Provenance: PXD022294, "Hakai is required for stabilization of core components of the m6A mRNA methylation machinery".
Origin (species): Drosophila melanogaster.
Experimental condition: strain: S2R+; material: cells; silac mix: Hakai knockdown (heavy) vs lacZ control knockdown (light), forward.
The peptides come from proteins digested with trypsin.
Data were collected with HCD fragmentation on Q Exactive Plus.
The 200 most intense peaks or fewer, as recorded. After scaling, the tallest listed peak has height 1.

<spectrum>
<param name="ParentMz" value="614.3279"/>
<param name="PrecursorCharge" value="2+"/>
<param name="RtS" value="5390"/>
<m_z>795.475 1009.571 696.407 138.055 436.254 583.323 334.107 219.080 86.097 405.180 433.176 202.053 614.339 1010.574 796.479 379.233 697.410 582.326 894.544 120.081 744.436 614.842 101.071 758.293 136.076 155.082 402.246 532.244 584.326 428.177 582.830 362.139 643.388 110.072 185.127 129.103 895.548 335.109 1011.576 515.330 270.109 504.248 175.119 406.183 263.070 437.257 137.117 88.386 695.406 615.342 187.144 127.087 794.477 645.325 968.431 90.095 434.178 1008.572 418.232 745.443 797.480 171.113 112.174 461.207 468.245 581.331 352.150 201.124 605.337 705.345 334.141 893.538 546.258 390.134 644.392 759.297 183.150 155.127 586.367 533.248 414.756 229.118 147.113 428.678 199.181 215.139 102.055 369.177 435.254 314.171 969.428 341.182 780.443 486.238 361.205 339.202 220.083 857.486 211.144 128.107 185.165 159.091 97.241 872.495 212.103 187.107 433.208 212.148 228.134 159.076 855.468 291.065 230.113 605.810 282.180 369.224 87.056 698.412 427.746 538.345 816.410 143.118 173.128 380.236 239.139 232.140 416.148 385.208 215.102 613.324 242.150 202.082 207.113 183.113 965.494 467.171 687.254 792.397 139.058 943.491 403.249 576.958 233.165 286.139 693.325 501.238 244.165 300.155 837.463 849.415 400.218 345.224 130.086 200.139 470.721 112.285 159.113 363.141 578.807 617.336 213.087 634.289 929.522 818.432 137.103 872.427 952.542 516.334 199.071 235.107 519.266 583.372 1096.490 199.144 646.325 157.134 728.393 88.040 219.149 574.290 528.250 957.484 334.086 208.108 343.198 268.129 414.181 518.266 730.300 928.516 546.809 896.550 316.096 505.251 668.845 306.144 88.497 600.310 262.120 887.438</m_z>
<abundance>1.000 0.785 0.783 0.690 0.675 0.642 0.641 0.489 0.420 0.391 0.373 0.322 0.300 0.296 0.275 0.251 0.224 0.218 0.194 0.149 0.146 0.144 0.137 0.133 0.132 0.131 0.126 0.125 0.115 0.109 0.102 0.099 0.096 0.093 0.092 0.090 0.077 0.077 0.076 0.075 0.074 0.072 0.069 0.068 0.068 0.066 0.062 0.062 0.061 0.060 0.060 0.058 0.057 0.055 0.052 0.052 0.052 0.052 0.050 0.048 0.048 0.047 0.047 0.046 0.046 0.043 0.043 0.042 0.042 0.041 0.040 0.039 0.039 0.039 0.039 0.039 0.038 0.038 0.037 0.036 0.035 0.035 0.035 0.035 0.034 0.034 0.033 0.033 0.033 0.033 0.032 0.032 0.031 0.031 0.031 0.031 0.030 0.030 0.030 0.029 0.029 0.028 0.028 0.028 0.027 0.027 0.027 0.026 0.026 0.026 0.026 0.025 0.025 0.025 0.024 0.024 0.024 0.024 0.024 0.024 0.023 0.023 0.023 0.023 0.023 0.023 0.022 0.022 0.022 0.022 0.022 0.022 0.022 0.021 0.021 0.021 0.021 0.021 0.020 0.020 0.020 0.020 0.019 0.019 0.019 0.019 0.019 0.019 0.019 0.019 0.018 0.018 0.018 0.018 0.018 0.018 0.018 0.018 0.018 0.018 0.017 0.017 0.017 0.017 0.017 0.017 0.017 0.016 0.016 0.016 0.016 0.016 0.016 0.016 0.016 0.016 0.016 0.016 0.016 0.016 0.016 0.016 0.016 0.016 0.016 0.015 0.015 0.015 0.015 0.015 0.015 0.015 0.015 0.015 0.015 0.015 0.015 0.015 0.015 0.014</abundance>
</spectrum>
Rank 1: AM(ox)DVVLFGPPR(+10) 0.99
Chemical formula: C49[13C]6H88N10[15N]4O15S
Calculated monoisotopic mass: 1226.6357 Da
Precursor mass error: +4.5 ppm
Intensity explained: 62%
Measured neutral mass: 1226.641 Da
Peaks accounted for: imm L/I at 86.097 | imm D at 88.040 | imm F at 120.081 | b2-CH4SO+ at 155.082 | y1+ at 185.127 | internal DV-CO at 187.107 | internal VV at 199.144 | internal DV at 215.102 | b2+ at 219.080 | b2+ iso1 at 220.083 | internal M(ox)D at 263.070 | b3-CH4SO+ at 270.109 | y2+ at 282.180 | internal DVV at 314.171 | b3-H2O+ at 316.096 | b3+ at 334.107 | b3+ iso1 at 335.109 | internal M(ox)DV at 362.139 | internal M(ox)DV iso1 at 363.141 | b4-CH4SO+ at 369.177 | y3+ at 379.233 | y3+ iso1 at 380.236 | a4+ at 405.180 | a4+ iso1 at 406.183 | b4+ at 433.176 | b4+ iso1 at 434.178 | y4+ at 436.254 | y4+ iso1 at 437.257 | internal M(ox)DVV at 461.207 | b5-CH4SO+ at 468.245 | a5+ at 504.248 | a5+ iso1 at 505.251 | b5+ at 532.244 | b5+ iso1 at 533.248 | y10-CH4SO++ at 546.809 | y10++ at 578.807 | b6-CH4SO+ at 581.331 | precursor-CH4SO++ at 582.326 | precursor-CH4SO++ iso1 at 582.830 | y5+ at 583.323 | y5+ iso1 at 584.326 | precursor-NH3++ at 605.810 | a6+ at 617.336 | b6+ at 645.325 | b6+ iso1 at 646.325 | y6+ at 696.407 | y6+ iso1 at 697.410 | y6+ iso2 at 698.412 | b7-CH4SO+ at 728.393 | b7+ at 792.397 | y7+ at 795.475 | y7+ iso1 at 796.479 | y7+ iso2 at 797.480 | b8+ at 849.415 | y8+ at 894.544 | y8+ iso1 at 895.548 | y8+ iso2 at 896.550 | y9+ at 1009.571 | y9+ iso1 at 1010.574 | y9+ iso2 at 1011.576